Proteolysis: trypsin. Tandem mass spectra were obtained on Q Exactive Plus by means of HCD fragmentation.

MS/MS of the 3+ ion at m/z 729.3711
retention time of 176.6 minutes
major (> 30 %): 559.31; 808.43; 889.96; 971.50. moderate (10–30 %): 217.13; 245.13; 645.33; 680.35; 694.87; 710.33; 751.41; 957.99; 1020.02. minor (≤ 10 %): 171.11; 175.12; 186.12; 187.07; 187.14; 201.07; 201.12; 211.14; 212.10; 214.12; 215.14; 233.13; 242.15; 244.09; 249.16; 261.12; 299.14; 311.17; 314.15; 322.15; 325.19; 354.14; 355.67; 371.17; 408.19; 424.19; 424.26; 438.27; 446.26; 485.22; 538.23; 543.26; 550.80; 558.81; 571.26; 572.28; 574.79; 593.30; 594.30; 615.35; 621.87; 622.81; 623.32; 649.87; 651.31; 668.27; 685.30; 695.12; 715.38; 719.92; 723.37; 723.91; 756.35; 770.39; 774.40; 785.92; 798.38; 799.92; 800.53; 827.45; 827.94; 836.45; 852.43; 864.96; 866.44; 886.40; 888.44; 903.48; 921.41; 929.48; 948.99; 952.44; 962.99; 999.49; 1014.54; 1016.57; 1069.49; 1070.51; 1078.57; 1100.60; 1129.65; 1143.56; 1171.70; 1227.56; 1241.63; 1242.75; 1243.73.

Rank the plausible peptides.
{"FPYYNIVGDPERNTVVFR": "99%"}

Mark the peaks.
[(175.12, "y1"), (201.12, "int(TV)"), (217.13, "a2"), (233.13, "int(PY-28)"), (245.13, "b2"), (261.12, "int(PY)"), (408.19, "b3"), (424.19, "int(PYY)"), (446.26, "y7(2+)"), (538.23, "int(PYYN)"), (543.26, "a4"), (550.80, "y9-17(2+)"), (559.31, "y9(2+)"), (571.26, "b4"), (645.33, "y11(2+)"), (651.31, "int(PYYNI)"), (668.27, "b5-17"), (680.35, "y17(3+)"), (685.30, "b5"), (694.87, "y12(2+)"), (723.37, "parent-18(3+)"), (751.41, "y13(2+)"), (770.39, "a6"), (798.38, "b6"), (799.92, "y14-17(2+)"), (808.43, "y14(2+)"), (889.96, "y15(2+)"), (971.50, "y16(2+)"), (1020.02, "y17(2+)"), (1069.49, "b9")]